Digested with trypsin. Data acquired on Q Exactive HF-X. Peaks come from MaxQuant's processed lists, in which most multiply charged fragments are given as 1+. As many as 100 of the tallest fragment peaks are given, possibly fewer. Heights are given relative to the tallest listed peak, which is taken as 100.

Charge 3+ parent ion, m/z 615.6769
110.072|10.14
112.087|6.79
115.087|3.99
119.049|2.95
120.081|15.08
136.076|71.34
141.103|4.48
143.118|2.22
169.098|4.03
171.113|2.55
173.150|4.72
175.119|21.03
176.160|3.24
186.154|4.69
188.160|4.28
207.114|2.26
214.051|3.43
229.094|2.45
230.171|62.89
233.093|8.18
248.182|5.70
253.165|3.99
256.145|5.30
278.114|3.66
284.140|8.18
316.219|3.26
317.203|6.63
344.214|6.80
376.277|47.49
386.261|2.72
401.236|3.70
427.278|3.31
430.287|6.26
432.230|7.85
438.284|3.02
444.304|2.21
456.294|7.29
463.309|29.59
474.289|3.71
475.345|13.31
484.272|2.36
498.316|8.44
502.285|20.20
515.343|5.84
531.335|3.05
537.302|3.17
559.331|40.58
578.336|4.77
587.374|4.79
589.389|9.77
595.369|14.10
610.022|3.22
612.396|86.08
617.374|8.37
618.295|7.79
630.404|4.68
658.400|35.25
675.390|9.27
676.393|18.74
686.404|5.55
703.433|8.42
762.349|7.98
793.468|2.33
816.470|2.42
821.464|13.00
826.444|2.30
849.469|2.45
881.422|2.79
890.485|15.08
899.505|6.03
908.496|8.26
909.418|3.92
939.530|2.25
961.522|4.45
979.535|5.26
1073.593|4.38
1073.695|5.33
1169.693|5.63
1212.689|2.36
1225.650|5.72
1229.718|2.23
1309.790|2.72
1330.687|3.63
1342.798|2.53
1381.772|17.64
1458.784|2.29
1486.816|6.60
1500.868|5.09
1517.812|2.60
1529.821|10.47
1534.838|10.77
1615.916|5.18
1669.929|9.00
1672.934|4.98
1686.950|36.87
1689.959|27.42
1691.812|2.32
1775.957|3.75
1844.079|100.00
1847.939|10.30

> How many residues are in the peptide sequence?
Number of residues: 12.

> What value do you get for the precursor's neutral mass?
That works out to 1844.009 Da: (m/z − 1.00728) × 3.

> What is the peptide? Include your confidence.
[TMT6plex]-SIEVYSAYNNVK[TMT6plex] (confidence 0.99)

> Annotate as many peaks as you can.
136.08 (Y immonium); 230.17 (tag ion); 317.20 (b1); 376.28 (y1); 430.29 (b2); 475.35 (y2); 531.34 (a3); 559.33 (b3); 589.39 (y3); 630.40 (a4); 658.40 (b4); 686.40 (y4-NH3); 703.43 (y4); 793.47 (a5); 821.46 (b5); 849.47 (y5-NH3); 890.49 (b6-H2O); 908.50 (b6); 961.52 (b7-H2O); 979.54 (b7)

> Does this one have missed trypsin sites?
No, none.

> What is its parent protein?
ATPase WRNIP1 (WRNIP1, Q96S55), residues 590 to 601.

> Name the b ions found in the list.
b1, b2, b3, b4, b5, b6 and b7.

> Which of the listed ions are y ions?
y1, y2, y3 and y4.